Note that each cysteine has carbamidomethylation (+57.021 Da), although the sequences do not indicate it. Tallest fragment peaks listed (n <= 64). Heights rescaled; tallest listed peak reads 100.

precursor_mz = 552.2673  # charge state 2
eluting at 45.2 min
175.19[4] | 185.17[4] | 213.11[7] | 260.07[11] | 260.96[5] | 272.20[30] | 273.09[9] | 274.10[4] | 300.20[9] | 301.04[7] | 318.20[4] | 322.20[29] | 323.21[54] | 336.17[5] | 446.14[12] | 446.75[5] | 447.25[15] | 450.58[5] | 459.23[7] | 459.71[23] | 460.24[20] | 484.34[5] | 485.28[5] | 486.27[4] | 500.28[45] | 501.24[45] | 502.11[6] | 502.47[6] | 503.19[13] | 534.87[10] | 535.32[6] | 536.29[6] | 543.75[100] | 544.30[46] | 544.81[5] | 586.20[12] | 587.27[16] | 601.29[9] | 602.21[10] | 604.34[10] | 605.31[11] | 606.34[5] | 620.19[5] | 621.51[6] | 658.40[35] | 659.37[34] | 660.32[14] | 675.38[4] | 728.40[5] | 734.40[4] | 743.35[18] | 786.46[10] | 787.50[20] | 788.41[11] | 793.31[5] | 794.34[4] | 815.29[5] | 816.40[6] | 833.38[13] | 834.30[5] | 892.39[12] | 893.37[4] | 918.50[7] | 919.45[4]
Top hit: VSMQGTPMPR
Chance of being right: 0.99
Modified residues: none; Elemental formula: C45H78N14O14S2; Theoretical neutral mass: 1102.5263 Da; Protein: Plasma membrane ATPase (AB1Y20_014485, A0AB34IDV0); Position in protein: 876-885; Taxon: Prymnesium parvum; Order not shown by the fragments: V1-S2, P7-M8
Peak labels:
| m/z | ion |
|---|---|
| 175.19 | y1 |
| 272.20 | y2 |
| 300.20 | b3-H2O |
| 318.20 | b3 |
| 446.14 | b4 |
| 459.71 | y8 2+ |
| 500.28 | y4 |
| 503.19 | b5 |
| 543.75 | precursor-H2O 2+ |
| 586.20 | b6-H2O |
| 587.27 | b6-NH3 |
| 601.29 | y5 |
| 604.34 | b6 |
| 658.40 | y6 |
| 786.46 | y7 |
| 815.29 | b8-NH3 |

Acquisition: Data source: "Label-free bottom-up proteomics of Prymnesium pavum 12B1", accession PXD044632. The sample originates from Prymnesium parvum. Experimental condition: strain: 12B1; material: lyophilized cell pellet; extract: tryptic peptides (urea/SDS lysate). Enzyme used for proteolysis: trypsin. Mass spectrometer Orbitrap Fusion, fragmentation CID. MS2 resolution: low (0.5 m/z tolerance).